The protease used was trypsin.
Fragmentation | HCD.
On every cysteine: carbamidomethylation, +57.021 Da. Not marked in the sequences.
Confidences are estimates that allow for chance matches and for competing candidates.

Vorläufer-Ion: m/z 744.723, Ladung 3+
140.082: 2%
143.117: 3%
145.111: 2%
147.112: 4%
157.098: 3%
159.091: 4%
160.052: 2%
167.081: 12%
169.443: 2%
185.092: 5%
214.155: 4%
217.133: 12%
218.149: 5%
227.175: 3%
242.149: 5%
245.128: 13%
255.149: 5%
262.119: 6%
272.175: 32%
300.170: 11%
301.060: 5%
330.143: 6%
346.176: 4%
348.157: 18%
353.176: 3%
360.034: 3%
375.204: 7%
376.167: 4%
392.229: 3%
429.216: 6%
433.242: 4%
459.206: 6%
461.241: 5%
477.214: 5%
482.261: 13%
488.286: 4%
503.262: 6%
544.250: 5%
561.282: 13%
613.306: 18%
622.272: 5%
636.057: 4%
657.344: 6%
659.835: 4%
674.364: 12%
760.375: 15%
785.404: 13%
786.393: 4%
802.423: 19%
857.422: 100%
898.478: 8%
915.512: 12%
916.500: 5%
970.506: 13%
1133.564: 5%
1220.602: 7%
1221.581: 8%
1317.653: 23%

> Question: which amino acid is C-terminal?
Lysine, K.

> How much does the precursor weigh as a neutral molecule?
It comes to 2231.147 Da, via (m/z − 1.00728) × 3.

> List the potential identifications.
WIFNLQIPSYLPFMTYAK, probability 99%

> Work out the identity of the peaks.
* 147.11 = y1
* 218.15 = y2
* 482.26 = y4
* 613.31 = y5
* 760.38 = y6
* 857.42 = y7
* 429.22 = y7++
* 970.51 = y8
* 1133.56 = y9
* 1220.60 = y10
* 1317.65 = y11
* 300.17 = b2
* 561.28 = b4
* 674.36 = b5
* 802.42 = b6
* 915.51 = b7
* 544.25 = b4-NH3
* 657.34 = b5-NH3
* 785.40 = b6-NH3
* 898.48 = b7-NH3
* 272.18 = a2
* 157.10 = int(PS-CO)
* 167.08 = int(PS-H2O)
* 185.09 = int(PS)
* 214.16 = int(LQ-CO)
* 217.13 = int(PF-CO)
* 242.15 = int(LQ)
* 245.13 = int(PF)
* 262.12 = int(FN)
* 330.14 = int(PSY-H2O)
* 348.16 = int(PSY)
* 375.20 = int(IFN)
* 376.17 = int(PFM)
* 461.24 = int(IPSY)
* 477.21 = int(PFMT)
* 488.29 = int(IFNL)
* 503.26 = int(FNLQ)
* 159.09 = imm W

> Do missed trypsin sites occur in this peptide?
None present.

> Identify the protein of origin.
Peptidyl-dipeptidase (dcp, Q6MII6, Bdellovibrio bacteriovorus), residues 217 to 234.